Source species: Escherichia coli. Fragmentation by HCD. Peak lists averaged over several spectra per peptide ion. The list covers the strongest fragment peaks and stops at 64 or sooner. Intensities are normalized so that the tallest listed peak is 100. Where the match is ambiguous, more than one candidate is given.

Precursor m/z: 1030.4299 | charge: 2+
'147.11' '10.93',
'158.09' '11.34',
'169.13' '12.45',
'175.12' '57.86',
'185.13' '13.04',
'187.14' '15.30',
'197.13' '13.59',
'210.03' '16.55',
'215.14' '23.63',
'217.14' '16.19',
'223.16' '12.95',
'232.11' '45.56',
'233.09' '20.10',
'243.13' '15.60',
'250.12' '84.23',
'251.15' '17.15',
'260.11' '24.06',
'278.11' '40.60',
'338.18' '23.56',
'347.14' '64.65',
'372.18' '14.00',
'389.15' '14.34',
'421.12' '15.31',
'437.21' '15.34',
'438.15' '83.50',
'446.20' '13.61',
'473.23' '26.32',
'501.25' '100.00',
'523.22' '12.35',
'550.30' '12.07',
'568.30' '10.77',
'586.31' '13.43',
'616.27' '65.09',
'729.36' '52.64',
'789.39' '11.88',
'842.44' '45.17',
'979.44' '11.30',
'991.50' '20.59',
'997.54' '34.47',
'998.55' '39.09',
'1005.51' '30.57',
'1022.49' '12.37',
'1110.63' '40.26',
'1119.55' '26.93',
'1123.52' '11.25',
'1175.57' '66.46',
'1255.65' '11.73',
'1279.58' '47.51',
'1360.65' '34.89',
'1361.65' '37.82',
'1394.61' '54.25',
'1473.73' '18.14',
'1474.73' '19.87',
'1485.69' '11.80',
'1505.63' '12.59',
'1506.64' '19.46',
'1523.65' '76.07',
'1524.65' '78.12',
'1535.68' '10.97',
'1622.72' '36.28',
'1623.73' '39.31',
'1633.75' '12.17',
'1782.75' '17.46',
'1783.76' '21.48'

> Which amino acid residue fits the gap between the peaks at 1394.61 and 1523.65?
Between the peaks lies a gap of 129.04, matching glutamate (E), for which the residue mass is 129.04.

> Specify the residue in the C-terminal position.
The residue is arginine (R).

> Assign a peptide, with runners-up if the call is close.
NYC(cam)VEDC(cam)NYLLDYYR [almost certain, 99%]

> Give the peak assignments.
158.09 y1-NH3, 175.12 y1, 250.12 a2, 260.11 b2-H2O, 278.11 b2, 338.18 y2, 389.15 internal C(cam)VE, 421.12 b3-NH3, 438.15 b3, 501.25 y3, 616.27 y4, 729.36 y5, 842.44 y6, 1005.51 y7, 1119.55 y8, 1279.58 y9, 1394.61 y10, 1505.63 y11-H2O, 1506.64 y11-H2O 13C, 1523.65 y11, 1524.65 y11 13C, 1622.72 y12, 1623.73 y12 13C, 1782.75 y13, 1783.76 y13 13C

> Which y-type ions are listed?
y1, y2, y3, y4, y5, y6, y7, y8, y9, y10, y11, y12 and y13.